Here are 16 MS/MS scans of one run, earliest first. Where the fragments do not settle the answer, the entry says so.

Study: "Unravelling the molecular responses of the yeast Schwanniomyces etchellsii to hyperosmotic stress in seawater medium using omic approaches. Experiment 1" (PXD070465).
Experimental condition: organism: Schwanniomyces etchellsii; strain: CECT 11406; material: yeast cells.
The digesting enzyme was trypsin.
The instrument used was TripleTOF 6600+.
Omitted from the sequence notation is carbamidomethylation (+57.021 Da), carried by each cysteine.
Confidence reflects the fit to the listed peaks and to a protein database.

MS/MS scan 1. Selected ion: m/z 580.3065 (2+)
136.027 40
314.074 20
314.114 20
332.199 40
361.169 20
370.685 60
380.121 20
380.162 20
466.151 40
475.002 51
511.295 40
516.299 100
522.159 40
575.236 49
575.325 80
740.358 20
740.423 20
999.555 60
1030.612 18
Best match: no reliable match
Precursor neutral mass: 1158.598 Da

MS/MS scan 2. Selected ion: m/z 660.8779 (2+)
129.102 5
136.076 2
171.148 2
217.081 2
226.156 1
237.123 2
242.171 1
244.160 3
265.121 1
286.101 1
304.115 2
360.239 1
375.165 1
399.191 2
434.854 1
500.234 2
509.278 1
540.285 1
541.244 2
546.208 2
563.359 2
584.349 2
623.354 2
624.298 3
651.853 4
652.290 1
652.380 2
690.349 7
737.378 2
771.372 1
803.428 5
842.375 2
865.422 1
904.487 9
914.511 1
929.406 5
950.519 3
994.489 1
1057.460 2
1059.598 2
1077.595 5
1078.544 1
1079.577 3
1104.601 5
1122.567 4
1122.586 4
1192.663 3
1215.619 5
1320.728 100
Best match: KLESLQSKYPK
Reliability: 0.75
Other candidates: -
Precursor neutral mass: 1319.741 Da
Identified fragments:
129.102 5 y1-18
136.076 2 Y immonium
171.148 2 unassigned
217.081 2 unassigned
226.156 1 y2-18
237.123 2 unassigned
242.171 1 unassigned
244.160 3 unassigned
265.121 1 unassigned
286.101 1 unassigned
304.115 2 unassigned
360.239 1 unassigned
375.165 1 unassigned
399.191 2 unassigned
434.854 1 unassigned
500.234 2 unassigned
509.278 1 unassigned
540.285 1 y9(2+)
541.244 2 unassigned
546.208 2 unassigned
563.359 2 unassigned
584.349 2 unassigned
623.354 2 unassigned
624.298 3 unassigned
651.853 4 unassigned
652.290 1 unassigned
652.380 2 unassigned
690.349 7 unassigned
737.378 2 unassigned
771.372 1 unassigned
803.428 5 unassigned
842.375 2 unassigned
865.422 1 unassigned
904.487 9 unassigned
914.511 1 unassigned
929.406 5 unassigned
950.519 3 y8
994.489 1 unassigned
1057.460 2 unassigned
1059.598 2 b9-18
1077.595 5 b9
1078.544 1 unassigned
1079.577 3 y9
1104.601 5 unassigned
1122.567 4 unassigned
1122.586 4 unassigned
1192.663 3 y10
1215.619 5 unassigned
1320.728 100 unassigned
Likely also present: SESITITNDKGR, charge 2, m/z 660.84; its peaks: 217.081 b2, 304.115 b3, 690.349 y6, 904.487 y8, 1104.601 y10

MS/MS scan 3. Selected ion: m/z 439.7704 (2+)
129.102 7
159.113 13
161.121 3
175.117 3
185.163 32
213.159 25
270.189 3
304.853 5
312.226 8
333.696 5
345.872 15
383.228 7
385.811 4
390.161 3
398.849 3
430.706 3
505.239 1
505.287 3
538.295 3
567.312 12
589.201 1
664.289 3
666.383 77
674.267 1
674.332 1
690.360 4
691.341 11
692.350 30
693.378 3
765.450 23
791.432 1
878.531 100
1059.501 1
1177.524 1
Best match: LVVEYKK
Reliability: 0.50
Other candidates: -
Precursor neutral mass: 877.526 Da
Identified fragments:
129.102 7 y1-18
159.113 13 unassigned
161.121 3 unassigned
175.117 3 unassigned
185.163 32 a2
213.159 25 b2
270.189 3 unassigned
304.853 5 unassigned
312.226 8 b3
333.696 5 y5(2+)
345.872 15 unassigned
383.228 7 y6(2+)
385.811 4 unassigned
390.161 3 unassigned
398.849 3 unassigned
430.706 3 unassigned
505.239 1 unassigned
505.287 3 unassigned
538.295 3 unassigned
567.312 12 y4
589.201 1 unassigned
664.289 3 unassigned
666.383 77 y5
674.267 1 unassigned
674.332 1 unassigned
690.360 4 unassigned
691.341 11 unassigned
692.350 30 unassigned
693.378 3 unassigned
765.450 23 y6
791.432 1 unassigned
878.531 100 precursor
1059.501 1 unassigned
1177.524 1 unassigned

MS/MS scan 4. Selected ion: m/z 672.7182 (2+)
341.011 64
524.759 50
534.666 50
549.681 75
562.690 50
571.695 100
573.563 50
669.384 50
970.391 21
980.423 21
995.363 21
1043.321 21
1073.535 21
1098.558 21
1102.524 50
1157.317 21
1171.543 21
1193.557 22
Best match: unknown
Precursor neutral mass: 1343.422 Da

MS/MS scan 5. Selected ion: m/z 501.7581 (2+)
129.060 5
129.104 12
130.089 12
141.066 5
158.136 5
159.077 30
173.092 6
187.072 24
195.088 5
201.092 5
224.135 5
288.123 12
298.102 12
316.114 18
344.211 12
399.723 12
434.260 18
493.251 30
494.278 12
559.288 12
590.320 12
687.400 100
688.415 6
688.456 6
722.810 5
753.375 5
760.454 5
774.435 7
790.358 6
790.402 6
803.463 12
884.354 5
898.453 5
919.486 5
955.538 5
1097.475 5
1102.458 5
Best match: DAEPGVSISK
Reliability: 0.50
Other candidates: -
Precursor neutral mass: 1001.502 Da
Identified fragments:
129.060 5 unassigned
129.104 12 y1-18
130.089 12 y1-17
141.066 5 unassigned
158.136 5 unassigned
159.077 30 a2
173.092 6 unassigned
187.072 24 b2
195.088 5 unassigned
201.092 5 unassigned
224.135 5 unassigned
288.123 12 a3
298.102 12 b3-18
316.114 18 b3
344.211 12 y7(2+)
399.723 12 y8-18(2+)
434.260 18 y4
493.251 30 precursor-17(2+)
494.278 12 unassigned
559.288 12 unassigned
590.320 12 unassigned
687.400 100 y7
688.415 6 unassigned
688.456 6 unassigned
722.810 5 unassigned
753.375 5 unassigned
760.454 5 unassigned
774.435 7 unassigned
790.358 6 unassigned
790.402 6 unassigned
803.463 12 unassigned
884.354 5 unassigned
898.453 5 unassigned
919.486 5 unassigned
955.538 5 unassigned
1097.475 5 unassigned
1102.458 5 unassigned

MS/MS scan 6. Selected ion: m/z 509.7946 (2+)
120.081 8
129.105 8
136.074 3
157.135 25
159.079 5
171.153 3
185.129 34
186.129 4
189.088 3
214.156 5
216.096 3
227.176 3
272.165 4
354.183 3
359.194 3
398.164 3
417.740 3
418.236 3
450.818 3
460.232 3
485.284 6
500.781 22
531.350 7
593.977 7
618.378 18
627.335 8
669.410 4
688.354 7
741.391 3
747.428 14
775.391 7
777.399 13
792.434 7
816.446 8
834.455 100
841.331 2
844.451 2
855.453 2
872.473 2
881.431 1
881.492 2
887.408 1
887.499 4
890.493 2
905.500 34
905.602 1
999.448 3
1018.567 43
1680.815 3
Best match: LASESSAILK
Reliability: 0.90
Other candidates: -
Mods: none
Precursor error: +3.9 ppm
Explained intensity: 62%
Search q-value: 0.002
Precursor neutral mass: 1017.575 Da
Identified fragments:
120.081 8 unassigned
129.105 8 unassigned
136.074 3 unassigned
157.135 25 a2
159.079 5 int AS
171.153 3 unassigned
185.129 34 b2
186.129 4 unassigned
189.088 3 unassigned
214.156 5 unassigned
216.096 3 unassigned
227.176 3 int IL
272.165 4 b3
354.183 3 unassigned
359.194 3 int SSAI
398.164 3 unassigned
417.740 3 y8(2+)
418.236 3 unassigned
450.818 3 unassigned
460.232 3 unassigned
485.284 6 unassigned
500.781 22 precursor-18(2+)
531.350 7 y5
593.977 7 unassigned
618.378 18 y6
627.335 8 unassigned
669.410 4 unassigned
688.354 7 unassigned
741.391 3 b8-18
747.428 14 y7
775.391 7 unassigned
777.399 13 unassigned
792.434 7 unassigned
816.446 8 y8-18
834.455 100 y8
841.331 2 unassigned
844.451 2 unassigned
855.453 2 unassigned
872.473 2 b9
881.431 1 unassigned
881.492 2 unassigned
887.408 1 unassigned
887.499 4 y9-18
890.493 2 unassigned
905.500 34 y9
905.602 1 unassigned
999.448 3 unassigned
1018.567 43 unassigned
1680.815 3 unassigned

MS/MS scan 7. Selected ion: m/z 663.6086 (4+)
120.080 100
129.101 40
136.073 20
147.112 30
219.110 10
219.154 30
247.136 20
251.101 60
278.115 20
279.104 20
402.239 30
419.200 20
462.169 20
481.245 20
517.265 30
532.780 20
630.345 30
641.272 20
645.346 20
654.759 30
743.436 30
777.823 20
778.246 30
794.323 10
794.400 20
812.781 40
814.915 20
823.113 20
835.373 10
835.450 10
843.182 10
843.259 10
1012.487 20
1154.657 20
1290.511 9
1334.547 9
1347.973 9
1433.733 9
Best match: none found
Precursor neutral mass: 2650.405 Da

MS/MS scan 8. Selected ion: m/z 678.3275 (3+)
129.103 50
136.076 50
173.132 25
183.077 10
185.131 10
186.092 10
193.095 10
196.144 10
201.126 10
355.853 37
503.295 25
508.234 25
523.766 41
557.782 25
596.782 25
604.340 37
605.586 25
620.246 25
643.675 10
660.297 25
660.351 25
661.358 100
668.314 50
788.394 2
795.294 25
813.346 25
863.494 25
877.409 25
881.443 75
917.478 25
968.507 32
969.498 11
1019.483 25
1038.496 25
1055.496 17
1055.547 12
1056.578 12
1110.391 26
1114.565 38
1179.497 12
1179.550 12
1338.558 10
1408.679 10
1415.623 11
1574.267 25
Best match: MINSATSTATSSGYGTTINR
Reliability: 0.90
Other candidates: -
Mods: none
Precursor error: +3.7 ppm
Explained intensity: 31%
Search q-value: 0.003
Precursor neutral mass: 2031.961 Da
Identified fragments:
129.103 50 unassigned
136.076 50 Y immonium
173.132 25 unassigned
183.077 10 unassigned
185.131 10 unassigned
186.092 10 unassigned
193.095 10 unassigned
196.144 10 unassigned
201.126 10 unassigned
355.853 37 unassigned
503.295 25 y4
508.234 25 unassigned
523.766 41 unassigned
557.782 25 unassigned
596.782 25 unassigned
604.340 37 y5
605.586 25 unassigned
620.246 25 unassigned
643.675 10 unassigned
660.297 25 unassigned
660.351 25 unassigned
661.358 100 y6
668.314 50 unassigned
788.394 2 unassigned
795.294 25 unassigned
813.346 25 unassigned
863.494 25 unassigned
877.409 25 b9
881.443 75 y8
917.478 25 unassigned
968.507 32 unassigned
969.498 11 unassigned
1019.483 25 unassigned
1038.496 25 y10-17
1055.496 17 y10
1055.547 12 unassigned
1056.578 12 unassigned
1110.391 26 unassigned
1114.565 38 unassigned
1179.497 12 unassigned
1179.550 12 unassigned
1338.558 10 unassigned
1408.679 10 unassigned
1415.623 11 unassigned
1574.267 25 unassigned

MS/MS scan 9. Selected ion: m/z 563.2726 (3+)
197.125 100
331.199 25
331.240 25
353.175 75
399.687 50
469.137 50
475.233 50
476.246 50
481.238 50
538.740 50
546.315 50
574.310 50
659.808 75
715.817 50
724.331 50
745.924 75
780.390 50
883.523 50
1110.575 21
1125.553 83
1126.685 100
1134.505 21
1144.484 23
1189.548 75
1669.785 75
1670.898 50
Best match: QIQELDYSHVNADR
Reliability: 0.85
Other candidates: -
Mods: none
Precursor error: -0.1 ppm
Explained intensity: 30%
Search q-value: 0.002
Precursor neutral mass: 1686.796 Da
Identified fragments:
197.125 100 unassigned
331.199 25 unassigned
331.240 25 unassigned
353.175 75 b3-17
399.687 50 unassigned
469.137 50 unassigned
475.233 50 y4
476.246 50 unassigned
481.238 50 b4-18
538.740 50 y9(2+)
546.315 50 unassigned
574.310 50 unassigned
659.808 75 y11(2+)
715.817 50 unassigned
724.331 50 unassigned
745.924 75 unassigned
780.390 50 y13(2+)
883.523 50 unassigned
1110.575 21 unassigned
1125.553 83 unassigned
1126.685 100 unassigned
1134.505 21 unassigned
1144.484 23 unassigned
1189.548 75 y10
1669.785 75 unassigned
1670.898 50 unassigned

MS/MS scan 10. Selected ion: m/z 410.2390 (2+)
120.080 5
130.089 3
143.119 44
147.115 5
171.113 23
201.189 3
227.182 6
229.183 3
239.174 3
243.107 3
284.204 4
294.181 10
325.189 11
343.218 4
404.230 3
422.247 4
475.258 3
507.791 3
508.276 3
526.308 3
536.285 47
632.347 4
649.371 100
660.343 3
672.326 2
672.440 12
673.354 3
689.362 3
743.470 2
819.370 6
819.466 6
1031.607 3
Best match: GLINQFK
Reliability: 0.90
Other candidates: -
Mods: none
Precursor error: -1.9 ppm
Explained intensity: 78%
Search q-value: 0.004
Precursor neutral mass: 818.463 Da
Identified fragments:
120.080 5 F immonium
130.089 3 unassigned
143.119 44 a2
147.115 5 y1
171.113 23 b2
201.189 3 unassigned
227.182 6 unassigned
229.183 3 unassigned
239.174 3 unassigned
243.107 3 unassigned
284.204 4 unassigned
294.181 10 y2
325.189 11 y5(2+)
343.218 4 unassigned
404.230 3 y3-18
422.247 4 y3
475.258 3 unassigned
507.791 3 unassigned
508.276 3 unassigned
526.308 3 b5
536.285 47 y4
632.347 4 y5-17
649.371 100 y5
660.343 3 unassigned
672.326 2 unassigned
672.440 12 unassigned
673.354 3 b6
689.362 3 unassigned
743.470 2 unassigned
819.370 6 unassigned
819.466 6 unassigned
1031.607 3 unassigned

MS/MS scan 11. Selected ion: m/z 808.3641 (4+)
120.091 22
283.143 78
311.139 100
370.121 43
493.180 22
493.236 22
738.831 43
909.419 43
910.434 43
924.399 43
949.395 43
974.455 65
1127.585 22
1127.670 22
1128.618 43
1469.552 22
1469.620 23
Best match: YFASVEEESELENNIGTEHKSDMSEVEK
Reliability: 0.60
Other candidates: -
Precursor neutral mass: 3229.427 Da
Identified fragments:
120.091 22 unassigned
283.143 78 a2
311.139 100 b2
370.121 43 unassigned
493.180 22 unassigned
493.236 22 unassigned
738.831 43 y13(2+)
909.419 43 y16(2+)
910.434 43 unassigned
924.399 43 y8
949.395 43 unassigned
974.455 65 unassigned
1127.585 22 unassigned
1127.670 22 unassigned
1128.618 43 unassigned
1469.552 22 unassigned
1469.620 23 b26-17(2+)

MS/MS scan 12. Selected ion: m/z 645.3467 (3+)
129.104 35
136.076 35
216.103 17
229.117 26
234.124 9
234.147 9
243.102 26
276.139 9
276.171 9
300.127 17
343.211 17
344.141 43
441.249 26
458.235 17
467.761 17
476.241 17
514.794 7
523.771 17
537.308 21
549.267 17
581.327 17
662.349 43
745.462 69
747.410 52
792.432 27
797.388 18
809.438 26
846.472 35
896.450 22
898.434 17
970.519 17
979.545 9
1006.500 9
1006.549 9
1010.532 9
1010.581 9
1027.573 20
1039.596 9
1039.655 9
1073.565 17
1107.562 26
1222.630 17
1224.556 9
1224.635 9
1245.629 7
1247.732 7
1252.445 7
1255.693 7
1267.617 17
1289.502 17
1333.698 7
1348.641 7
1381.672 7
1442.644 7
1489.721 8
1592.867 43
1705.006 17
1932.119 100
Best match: GANVVLLDKQSFLSGNSGK
Reliability: 0.90
Other candidates: -
Mods: none
Precursor error: -4.5 ppm
Explained intensity: 28%
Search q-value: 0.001
Precursor neutral mass: 1933.018 Da
Identified fragments:
129.104 35 y1-18
136.076 35 unassigned
216.103 17 unassigned
229.117 26 unassigned
234.124 9 unassigned
234.147 9 unassigned
243.102 26 unassigned
276.139 9 unassigned
276.171 9 unassigned
300.127 17 unassigned
343.211 17 unassigned
344.141 43 unassigned
441.249 26 b5
458.235 17 unassigned
467.761 17 unassigned
476.241 17 unassigned
514.794 7 unassigned
523.771 17 unassigned
537.308 21 b6-17
549.267 17 y6
581.327 17 unassigned
662.349 43 y7
745.462 69 unassigned
747.410 52 y14(2+)
792.432 27 unassigned
797.388 18 unassigned
809.438 26 unassigned
846.472 35 y16(2+)
896.450 22 y9
898.434 17 unassigned
970.519 17 unassigned
979.545 9 unassigned
1006.500 9 y10-18
1006.549 9 unassigned
1010.532 9 unassigned
1010.581 9 unassigned
1027.573 20 unassigned
1039.596 9 unassigned
1039.655 9 unassigned
1073.565 17 unassigned
1107.562 26 unassigned
1222.630 17 unassigned
1224.556 9 unassigned
1224.635 9 unassigned
1245.629 7 unassigned
1247.732 7 unassigned
1252.445 7 unassigned
1255.693 7 b12-17
1267.617 17 y12
1289.502 17 unassigned
1333.698 7 unassigned
1348.641 7 unassigned
1381.672 7 unassigned
1442.644 7 unassigned
1489.721 8 unassigned
1592.867 43 y15
1705.006 17 unassigned
1932.119 100 unassigned

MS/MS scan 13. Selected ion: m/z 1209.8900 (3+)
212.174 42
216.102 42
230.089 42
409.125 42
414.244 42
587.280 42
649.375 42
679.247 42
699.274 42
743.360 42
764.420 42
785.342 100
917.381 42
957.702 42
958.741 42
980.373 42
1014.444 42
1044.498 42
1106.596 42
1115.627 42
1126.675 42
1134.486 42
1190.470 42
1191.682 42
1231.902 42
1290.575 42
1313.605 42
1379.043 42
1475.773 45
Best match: not identified
Precursor neutral mass: 3626.648 Da

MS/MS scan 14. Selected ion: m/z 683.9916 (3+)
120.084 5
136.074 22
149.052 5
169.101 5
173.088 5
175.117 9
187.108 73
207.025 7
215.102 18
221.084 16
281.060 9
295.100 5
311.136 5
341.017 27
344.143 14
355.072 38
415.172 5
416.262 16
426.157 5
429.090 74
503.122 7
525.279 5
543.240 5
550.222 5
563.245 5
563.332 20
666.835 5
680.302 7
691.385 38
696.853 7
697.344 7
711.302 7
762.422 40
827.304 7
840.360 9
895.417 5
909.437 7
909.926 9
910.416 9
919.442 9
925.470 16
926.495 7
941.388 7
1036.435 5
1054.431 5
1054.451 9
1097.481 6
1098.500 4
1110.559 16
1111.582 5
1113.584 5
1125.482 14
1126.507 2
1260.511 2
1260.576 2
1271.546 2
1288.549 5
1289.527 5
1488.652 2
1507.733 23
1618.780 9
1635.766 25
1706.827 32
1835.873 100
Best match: not identified
Precursor neutral mass: 2048.953 Da

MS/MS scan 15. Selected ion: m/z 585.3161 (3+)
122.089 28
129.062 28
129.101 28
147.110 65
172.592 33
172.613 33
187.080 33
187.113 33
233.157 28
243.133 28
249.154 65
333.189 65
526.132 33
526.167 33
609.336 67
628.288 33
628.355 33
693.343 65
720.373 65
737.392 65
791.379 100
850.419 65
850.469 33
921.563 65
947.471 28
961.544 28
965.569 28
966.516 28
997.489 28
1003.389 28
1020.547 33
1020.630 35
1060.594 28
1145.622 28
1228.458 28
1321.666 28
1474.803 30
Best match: YLTDIQGLLQYLGEK
Reliability: 0.65
Other candidates: -
Precursor neutral mass: 1752.926 Da
Identified fragments:
122.089 28 unassigned
129.062 28 unassigned
129.101 28 unassigned
147.110 65 y1
172.592 33 unassigned
172.613 33 unassigned
187.080 33 unassigned
187.113 33 unassigned
233.157 28 unassigned
243.133 28 unassigned
249.154 65 unassigned
333.189 65 unassigned
526.132 33 unassigned
526.167 33 unassigned
609.336 67 y5
628.288 33 unassigned
628.355 33 unassigned
693.343 65 unassigned
720.373 65 unassigned
737.392 65 y6
791.379 100 b7
850.419 65 unassigned
850.469 33 y7
921.563 65 unassigned
947.471 28 unassigned
961.544 28 unassigned
965.569 28 unassigned
966.516 28 unassigned
997.489 28 unassigned
1003.389 28 unassigned
1020.547 33 unassigned
1020.630 35 unassigned
1060.594 28 unassigned
1145.622 28 b10
1228.458 28 unassigned
1321.666 28 unassigned
1474.803 30 unassigned

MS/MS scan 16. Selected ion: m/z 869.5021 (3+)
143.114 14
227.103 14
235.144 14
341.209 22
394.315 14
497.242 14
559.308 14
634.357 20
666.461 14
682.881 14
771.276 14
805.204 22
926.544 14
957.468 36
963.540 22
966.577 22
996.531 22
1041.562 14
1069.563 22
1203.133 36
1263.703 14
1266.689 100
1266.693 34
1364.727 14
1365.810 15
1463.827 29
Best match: VAVYELLLNLLVPENPVNDKVVR
Reliability: 0.60
Other candidates: -
Precursor neutral mass: 2605.484 Da
Identified fragments:
143.114 14 unassigned
227.103 14 unassigned
235.144 14 unassigned
341.209 22 unassigned
394.315 14 unassigned
497.242 14 unassigned
559.308 14 unassigned
634.357 20 unassigned
666.461 14 unassigned
682.881 14 unassigned
771.276 14 unassigned
805.204 22 unassigned
926.544 14 y8
957.468 36 unassigned
963.540 22 unassigned
966.577 22 y17(2+)
996.531 22 unassigned
1041.562 14 unassigned
1069.563 22 unassigned
1203.133 36 unassigned
1263.703 14 unassigned
1266.689 100 y11
1266.693 34 unassigned
1364.727 14 unassigned
1365.810 15 unassigned
1463.827 29 unassigned